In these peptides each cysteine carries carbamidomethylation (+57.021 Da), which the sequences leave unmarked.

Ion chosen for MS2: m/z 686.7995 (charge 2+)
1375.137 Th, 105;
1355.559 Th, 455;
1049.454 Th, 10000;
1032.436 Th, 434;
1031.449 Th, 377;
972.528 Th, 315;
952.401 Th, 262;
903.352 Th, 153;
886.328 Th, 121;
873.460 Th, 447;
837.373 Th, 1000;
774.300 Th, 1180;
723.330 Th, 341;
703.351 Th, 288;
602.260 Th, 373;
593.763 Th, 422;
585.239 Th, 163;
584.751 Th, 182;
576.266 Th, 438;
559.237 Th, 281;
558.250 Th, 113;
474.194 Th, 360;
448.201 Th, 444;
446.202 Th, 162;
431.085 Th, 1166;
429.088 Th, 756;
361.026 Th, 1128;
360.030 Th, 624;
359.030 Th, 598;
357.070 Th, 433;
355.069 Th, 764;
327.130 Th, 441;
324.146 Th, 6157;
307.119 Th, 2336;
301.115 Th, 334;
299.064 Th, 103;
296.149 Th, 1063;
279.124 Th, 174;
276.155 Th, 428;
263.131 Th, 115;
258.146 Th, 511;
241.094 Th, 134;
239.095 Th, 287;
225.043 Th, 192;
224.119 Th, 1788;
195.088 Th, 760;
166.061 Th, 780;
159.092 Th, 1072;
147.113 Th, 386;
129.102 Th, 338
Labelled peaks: 129.102 -> y1-H2O, 147.113 -> y1, 159.092 -> immonium W, 258.146 -> y2-H2O, 276.155 -> y2, 296.149 -> a2, 301.115 -> internal-QGD, 324.146 -> b2, 327.130 -> internal-PDN, 448.201 -> y4, 558.250 -> y5-H2O, 559.237 -> y5-NH3, 576.266 -> y5, 584.751 -> y10-H2O++, 593.763 -> y10++, 602.260 -> internal-PDNFQ, 723.330 -> y6, 837.373 -> y7, 952.401 -> y8, 1031.449 -> y9-H2O, 1032.436 -> y9-NH3, 1049.454 -> y9
Plausible peptides:
1. WHPDNFQGDEK: 0.99
Mods: none
Calculated mass: 1371.5844 Da
Mass error: +0.1 ppm
Share of listed intensity explained: 62%
Backbone bonds with an ion: 9 of 10
Precursor neutral mass: 1371.584 Da

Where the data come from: Species in the dataset: Spodoptera frugiperda and Trichoplusia ni. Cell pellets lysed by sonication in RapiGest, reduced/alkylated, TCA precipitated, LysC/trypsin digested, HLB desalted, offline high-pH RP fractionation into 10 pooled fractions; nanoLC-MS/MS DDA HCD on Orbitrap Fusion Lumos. Experimental condition: strain: High Five; material: cells; extract: tryptic peptides, high pH reversed-phase prefractionated; method: MaxQuant Andromeda peak list, HCD FTMS. The proteins underwent trypsin digestion. Processing: isotope clusters collapsed and converted to charge 1; other peaks left as measured.